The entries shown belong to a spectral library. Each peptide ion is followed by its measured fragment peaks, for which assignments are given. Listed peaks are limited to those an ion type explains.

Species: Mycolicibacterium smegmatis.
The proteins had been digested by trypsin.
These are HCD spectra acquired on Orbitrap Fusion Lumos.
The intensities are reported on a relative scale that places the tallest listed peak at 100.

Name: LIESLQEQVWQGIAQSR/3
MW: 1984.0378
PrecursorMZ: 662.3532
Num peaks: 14
159.091 35 W immonium
199.180 29 a2
227.174 19 b2
258.108 7 int QE
461.245 35 y4
574.326 14 y5
631.350 100 y6
684.389 9 b6
742.381 13 y7-17
759.408 40 y7
813.438 7 b7
945.485 39 y8
1040.557 11 b9
1044.553 14 y9
Probability: 99%

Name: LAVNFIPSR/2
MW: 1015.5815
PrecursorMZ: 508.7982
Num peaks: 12
157.133 38 a2
175.118 17 y1
185.128 75 b2
214.118 25 int VN
342.177 10 y3-17
359.202 100 y3
361.184 23 int VNF
472.286 58 y4
619.353 69 y5
733.394 93 y6
832.464 37 y7
903.508 18 y8
Probability: 99%